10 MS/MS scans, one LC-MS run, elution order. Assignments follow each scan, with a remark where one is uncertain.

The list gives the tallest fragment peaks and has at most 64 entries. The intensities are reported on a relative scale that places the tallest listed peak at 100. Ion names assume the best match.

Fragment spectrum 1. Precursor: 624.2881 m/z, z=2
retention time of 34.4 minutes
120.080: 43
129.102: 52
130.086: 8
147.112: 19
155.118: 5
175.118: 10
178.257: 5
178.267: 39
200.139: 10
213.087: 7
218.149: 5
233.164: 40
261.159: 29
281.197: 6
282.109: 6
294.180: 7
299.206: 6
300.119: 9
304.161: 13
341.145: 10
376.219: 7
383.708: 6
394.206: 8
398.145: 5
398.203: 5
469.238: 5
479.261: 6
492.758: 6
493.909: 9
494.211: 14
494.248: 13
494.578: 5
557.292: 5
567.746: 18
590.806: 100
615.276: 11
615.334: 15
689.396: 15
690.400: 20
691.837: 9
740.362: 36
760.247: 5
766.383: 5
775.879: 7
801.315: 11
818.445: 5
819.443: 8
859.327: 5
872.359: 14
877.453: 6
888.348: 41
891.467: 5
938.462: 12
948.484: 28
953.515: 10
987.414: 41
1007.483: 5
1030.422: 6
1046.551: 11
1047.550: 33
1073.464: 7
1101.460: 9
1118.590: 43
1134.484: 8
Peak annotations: 120.080: imm(F); 129.102: y1-H2O; 130.086: y1-NH3; 147.112: y1; 200.139: y2-H2O; 218.149: y2; 233.164: a2; 261.159: b2; 376.219: y4; 494.211: y10++; 567.746: y11++; 615.276: precursor-H2O++; 801.315: y8; 872.359: b8; 888.348: y9; 987.414: y10; 1030.422: b10; 1073.464: a11; 1101.460: b11; 1134.484: y11
Putative peptide: LFVSGAC[+57.0215]DASAK plus a sodium ion in place of a proton (+21.982 Da), site not determined
Conf.: very likely

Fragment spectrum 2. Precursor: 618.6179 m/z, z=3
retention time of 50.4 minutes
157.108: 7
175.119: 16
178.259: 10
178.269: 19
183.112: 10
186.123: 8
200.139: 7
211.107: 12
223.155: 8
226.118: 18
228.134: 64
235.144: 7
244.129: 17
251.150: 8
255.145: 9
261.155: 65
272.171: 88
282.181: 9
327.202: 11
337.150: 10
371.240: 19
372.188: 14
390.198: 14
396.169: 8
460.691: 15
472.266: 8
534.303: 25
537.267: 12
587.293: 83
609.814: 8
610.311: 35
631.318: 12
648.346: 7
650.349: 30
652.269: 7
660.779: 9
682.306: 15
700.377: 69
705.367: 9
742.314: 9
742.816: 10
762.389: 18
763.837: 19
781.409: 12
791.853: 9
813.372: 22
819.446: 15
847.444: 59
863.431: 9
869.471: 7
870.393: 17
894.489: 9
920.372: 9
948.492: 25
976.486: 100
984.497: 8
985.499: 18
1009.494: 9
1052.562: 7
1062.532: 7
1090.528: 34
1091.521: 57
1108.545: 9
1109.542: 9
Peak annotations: 157.108: y1-H2O; 175.119: y1; 186.123: y3++; 200.139: a2; 211.107: b2-NH3; 228.134: b2; 255.145: y2-NH3; 272.171: y2; 327.202: b3; 371.240: y3; 534.303: y4; 631.318: y5-NH3; 648.346: y5; 705.367: y6; 762.389: y7; 863.431: y8; 920.372: b7
Putative peptide: INVYYNEATGGNYVPR plus an aluminium ion in place of three protons (+23.958 Da), site not determined
Conf.: very likely

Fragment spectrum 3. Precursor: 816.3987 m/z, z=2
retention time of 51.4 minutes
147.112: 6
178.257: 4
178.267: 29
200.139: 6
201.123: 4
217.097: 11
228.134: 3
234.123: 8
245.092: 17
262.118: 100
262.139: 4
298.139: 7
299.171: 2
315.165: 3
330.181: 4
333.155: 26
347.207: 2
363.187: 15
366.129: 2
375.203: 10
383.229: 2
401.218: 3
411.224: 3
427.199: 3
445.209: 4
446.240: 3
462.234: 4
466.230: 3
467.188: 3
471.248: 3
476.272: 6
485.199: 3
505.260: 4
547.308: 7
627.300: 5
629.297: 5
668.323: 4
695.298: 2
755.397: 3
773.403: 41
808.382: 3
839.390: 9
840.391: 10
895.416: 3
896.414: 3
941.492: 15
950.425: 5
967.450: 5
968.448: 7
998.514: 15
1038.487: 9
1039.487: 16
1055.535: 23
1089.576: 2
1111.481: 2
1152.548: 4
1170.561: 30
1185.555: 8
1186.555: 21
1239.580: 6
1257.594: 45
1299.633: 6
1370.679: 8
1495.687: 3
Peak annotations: 147.112: y1; 200.139: int. NI-CO; 201.123: int. IS; 228.134: int. NI; 234.123: a2; 245.092: b2-NH3; 262.118: b2; 262.139: y2; 298.139: int. APE; 315.165: int. NIS; 347.207: a3; 363.187: y3; 375.203: b3; 411.224: int. PEAI; 445.209: b4-NH3; 462.234: b4; 466.230: int. PAPEA; 471.248: y9++; 476.272: y4; 547.308: y5; 627.300: int. PEAITD; 629.297: y13++; 755.397: y7-H2O; 773.403: y7; 941.492: y9; 998.514: y10; 1055.535: y11; 1152.548: y12-H2O; 1170.561: y12; 1239.580: y13-H2O; 1257.594: y13
Putative peptide: FNISN[+0.9840]GGPAPEAITDK
Conf.: near certain
Matched intensity: 64%; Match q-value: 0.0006; Stretches of unproven order: F1-N2, P8-A9, P10-E11

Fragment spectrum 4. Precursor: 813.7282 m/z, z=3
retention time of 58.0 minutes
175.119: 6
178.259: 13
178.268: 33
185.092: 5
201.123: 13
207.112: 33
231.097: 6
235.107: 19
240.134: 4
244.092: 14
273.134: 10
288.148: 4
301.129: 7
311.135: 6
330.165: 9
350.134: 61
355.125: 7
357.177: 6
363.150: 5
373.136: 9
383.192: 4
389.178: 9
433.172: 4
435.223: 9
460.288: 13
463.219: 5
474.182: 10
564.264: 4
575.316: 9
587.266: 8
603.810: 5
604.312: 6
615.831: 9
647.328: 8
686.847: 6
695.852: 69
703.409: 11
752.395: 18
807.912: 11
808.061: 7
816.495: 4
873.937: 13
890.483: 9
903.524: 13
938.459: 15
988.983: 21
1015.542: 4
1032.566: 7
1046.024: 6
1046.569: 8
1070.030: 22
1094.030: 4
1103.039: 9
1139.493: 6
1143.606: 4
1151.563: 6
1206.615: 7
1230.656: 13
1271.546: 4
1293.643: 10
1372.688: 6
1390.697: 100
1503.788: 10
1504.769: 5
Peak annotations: 175.119: y1; 185.092: int. PS; 201.123: int. SL; 207.112: a2; 231.097: int. TE; 235.107: b2; 244.092: int. DQ; 330.165: int. DLT; 350.134: b3; 355.125: int. EDQ-H2O; 357.177: int. DQL; 373.136: int. EDQ; 435.223: a4; 460.288: y4; 463.219: b4; 474.182: int. TEDQ; 564.264: b5; 575.316: y5; 603.810: y10++; 604.312: y10++ 13C; 647.328: y11++; 686.847: y12-H2O++; 695.852: y12++; 703.409: y6; 752.395: y13++; 807.912: y14-NH3++; 816.495: y7; 873.937: y15++; 903.524: y8; 938.459: y16++; 988.983: y17++; 1094.030: y19-H2O++; 1103.039: y19++; 1206.615: y10; 1293.643: y11; 1372.688: y12-H2O; 1390.697: y12; 1503.788: y13
Putative peptide: YADLTEDQLPSC[+57.0215]E[+14.0157]SLKDTIAR
Conf.: very likely
Matched intensity: 73%; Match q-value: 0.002; Stretches of unproven order: Y1-A2, D7-Q8, C12-E13, T18-A20

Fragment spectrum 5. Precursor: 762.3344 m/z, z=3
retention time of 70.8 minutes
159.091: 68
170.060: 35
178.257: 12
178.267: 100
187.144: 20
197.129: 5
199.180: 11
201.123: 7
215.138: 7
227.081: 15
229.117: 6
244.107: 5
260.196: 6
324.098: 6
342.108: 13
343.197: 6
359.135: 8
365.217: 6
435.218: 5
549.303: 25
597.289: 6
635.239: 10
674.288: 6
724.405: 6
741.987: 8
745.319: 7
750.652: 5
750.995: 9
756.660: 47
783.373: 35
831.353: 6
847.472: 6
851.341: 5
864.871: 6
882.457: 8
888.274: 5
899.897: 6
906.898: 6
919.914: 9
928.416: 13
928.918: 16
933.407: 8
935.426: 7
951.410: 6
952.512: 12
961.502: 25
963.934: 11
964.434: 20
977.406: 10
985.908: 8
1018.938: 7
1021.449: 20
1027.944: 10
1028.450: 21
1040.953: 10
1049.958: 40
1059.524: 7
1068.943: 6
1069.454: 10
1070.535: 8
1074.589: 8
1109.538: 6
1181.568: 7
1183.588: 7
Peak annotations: 159.091: imm(W); 244.107: b2; 359.135: b3; 756.660: precursor-NH3+++; 882.457: y8; 888.274: b8; 899.897: y16++; 928.416: y17++; 928.918: y17++ 13C; 963.934: y18++; 964.434: y18++ 13C; 1021.449: y19++; 1040.953: y20-H2O++; 1049.958: y20++; 1070.535: y10; 1181.568: y11-H2O
Putative peptide: WGDAGAEYVVESTGVFTTTEK + a calcium ion in place of two protons (+37.947 Da) (site open)
Conf.: toss-up

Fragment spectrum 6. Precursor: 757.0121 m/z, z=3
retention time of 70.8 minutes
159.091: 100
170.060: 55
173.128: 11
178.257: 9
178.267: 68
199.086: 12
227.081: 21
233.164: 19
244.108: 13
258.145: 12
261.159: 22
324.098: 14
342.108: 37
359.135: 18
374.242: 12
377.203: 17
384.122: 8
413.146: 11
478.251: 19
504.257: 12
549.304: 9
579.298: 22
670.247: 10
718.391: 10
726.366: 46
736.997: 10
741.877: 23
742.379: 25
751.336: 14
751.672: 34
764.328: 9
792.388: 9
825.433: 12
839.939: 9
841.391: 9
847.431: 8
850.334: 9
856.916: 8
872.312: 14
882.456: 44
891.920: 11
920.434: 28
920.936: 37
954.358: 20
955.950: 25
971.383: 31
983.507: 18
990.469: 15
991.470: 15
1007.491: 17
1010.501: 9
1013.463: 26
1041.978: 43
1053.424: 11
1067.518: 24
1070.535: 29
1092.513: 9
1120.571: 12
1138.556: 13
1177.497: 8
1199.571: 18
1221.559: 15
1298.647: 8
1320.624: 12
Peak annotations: 159.091: imm(W); 244.108: b2; 258.145: y2-H2O; 359.135: b3; 377.203: y3; 478.251: y4; 579.298: y5; 726.366: y6; 751.336: precursor-NH3+++; 751.672: precursor-NH3+++ 13C; 825.433: y7; 872.312: b8; 882.456: y8; 891.920: y16++; 920.434: y17++; 920.936: y17++ 13C; 955.950: y18++; 971.383: b9; 983.507: y9; 1013.463: y19++; 1041.978: y20++; 1070.535: y10; 1199.571: y11; 1298.647: y12
Putative peptide: WGDAGAEYVVESTGVFTTTEK, carrying a sodium ion in place of a proton (+21.982 Da) at an undetermined site
Conf.: very likely

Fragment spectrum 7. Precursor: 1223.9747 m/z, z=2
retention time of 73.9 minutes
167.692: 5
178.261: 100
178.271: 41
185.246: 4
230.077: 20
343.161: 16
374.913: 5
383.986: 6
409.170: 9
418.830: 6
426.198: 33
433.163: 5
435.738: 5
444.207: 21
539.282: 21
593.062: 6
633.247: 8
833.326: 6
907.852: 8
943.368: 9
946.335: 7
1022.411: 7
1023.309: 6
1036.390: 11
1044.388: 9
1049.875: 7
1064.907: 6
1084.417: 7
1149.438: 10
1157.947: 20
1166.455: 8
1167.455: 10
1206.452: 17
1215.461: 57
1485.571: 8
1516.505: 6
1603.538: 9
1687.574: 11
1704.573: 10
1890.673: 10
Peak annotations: 230.077: b2; 343.161: b3; 426.198: b4-H2O; 444.207: b4; 539.282: b5-H2O; 633.247: y7; 833.326: y9; 1084.417: b9; 1167.455: b10-H2O; 1215.461: precursor-NH3++; 1485.571: b13; 1516.505: y15; 1603.538: y16; 1687.574: y17-NH3; 1704.573: y17; 1890.673: y18
Putative peptide: DNLTLWTSDTQGDEAEAGEGGEN with a calcium ion in place of two protons (+37.947 Da) (unlocalised)
Conf.: very likely

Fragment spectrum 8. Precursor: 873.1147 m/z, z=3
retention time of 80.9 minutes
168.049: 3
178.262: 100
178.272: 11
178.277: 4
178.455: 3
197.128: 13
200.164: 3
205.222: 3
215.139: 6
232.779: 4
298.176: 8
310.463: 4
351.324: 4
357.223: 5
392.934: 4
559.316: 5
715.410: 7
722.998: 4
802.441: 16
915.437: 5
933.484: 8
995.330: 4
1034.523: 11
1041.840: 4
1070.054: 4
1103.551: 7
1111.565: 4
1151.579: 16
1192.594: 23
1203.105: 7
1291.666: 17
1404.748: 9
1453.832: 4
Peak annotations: 197.128: b2-H2O; 215.139: b2; 298.176: b3-H2O; 357.223: y3; 559.316: y5; 715.410: y7; 802.441: y8; 933.484: y9; 1034.523: y10; 1151.579: y22++; 1192.594: y12; 1291.666: y13; 1404.748: y14
Putative peptide: LTTPTYGDLNHLVSATMSGVTTS[-18.0106]LR
Conf.: long shot

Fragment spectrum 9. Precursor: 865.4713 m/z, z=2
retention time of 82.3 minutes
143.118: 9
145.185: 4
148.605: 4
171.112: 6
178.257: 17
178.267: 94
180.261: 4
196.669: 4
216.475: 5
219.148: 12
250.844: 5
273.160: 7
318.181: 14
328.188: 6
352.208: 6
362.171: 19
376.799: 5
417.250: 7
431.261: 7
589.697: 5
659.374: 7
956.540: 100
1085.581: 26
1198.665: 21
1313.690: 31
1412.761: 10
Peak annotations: none
Putative peptide: unidentified

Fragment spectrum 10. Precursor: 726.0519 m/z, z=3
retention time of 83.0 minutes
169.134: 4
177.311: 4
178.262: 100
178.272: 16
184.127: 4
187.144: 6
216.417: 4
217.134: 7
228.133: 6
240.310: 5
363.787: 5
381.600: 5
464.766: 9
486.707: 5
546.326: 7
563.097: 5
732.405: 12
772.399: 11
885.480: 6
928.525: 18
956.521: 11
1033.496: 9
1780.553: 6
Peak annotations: 464.766: y9++; 546.326: y6; 732.405: y7; 772.399: b6; 885.480: b7; 928.525: y9; 956.521: b8
Putative peptide: [+57.0215]-DWSKVVLAYEPVWAIGTGK
Conf.: long shot
Also possible: DWSK[+57.0215]VVLAYEPVWAIGTGK - long shot
The site of the modification is ambiguous.

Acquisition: Putamen and entorhinal cortex patches lysed in RIPA; 5 µg protein short SDS-PAGE, in-gel trypsin digestion, peptide extraction; label-free LC-MS/MS on Orbitrap Fusion Lumos. Recorded for this sample: organism: Papio (baboon). Cleavage enzyme: trypsin. The measurements used Orbitrap Fusion Lumos as the mass spectrometer and HCD for fragmentation.